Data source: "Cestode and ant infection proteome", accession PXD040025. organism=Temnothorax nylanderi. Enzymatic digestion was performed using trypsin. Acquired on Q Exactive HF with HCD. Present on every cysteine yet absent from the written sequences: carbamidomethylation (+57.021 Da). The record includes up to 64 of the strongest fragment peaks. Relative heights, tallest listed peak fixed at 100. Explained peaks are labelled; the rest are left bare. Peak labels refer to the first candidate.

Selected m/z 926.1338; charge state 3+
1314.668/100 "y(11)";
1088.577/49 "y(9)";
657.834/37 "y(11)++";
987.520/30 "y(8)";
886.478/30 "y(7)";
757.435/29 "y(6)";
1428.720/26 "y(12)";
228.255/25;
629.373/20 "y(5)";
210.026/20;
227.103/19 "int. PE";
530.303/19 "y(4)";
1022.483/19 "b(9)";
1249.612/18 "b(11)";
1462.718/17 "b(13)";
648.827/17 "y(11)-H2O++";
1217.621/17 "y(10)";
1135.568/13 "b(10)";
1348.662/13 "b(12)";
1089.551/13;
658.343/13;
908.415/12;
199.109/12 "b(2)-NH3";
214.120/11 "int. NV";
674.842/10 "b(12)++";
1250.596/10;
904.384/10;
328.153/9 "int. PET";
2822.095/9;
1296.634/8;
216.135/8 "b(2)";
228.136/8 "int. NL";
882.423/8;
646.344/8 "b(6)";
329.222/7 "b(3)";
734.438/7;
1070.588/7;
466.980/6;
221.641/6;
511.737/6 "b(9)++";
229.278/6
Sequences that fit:
  SKLSETFDNLNVNPETTEQVNQLR (99%)
Elemental formula: C117H190N34O44 | Calculated mass: 2775.3675 Da | Error: +4.3 ppm | Matched intensity: 78% | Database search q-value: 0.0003 | Neutral mass: 2775.380 Da | Stretches of unproven order: S1-K2, S4-T6, F7-N9, N21-R24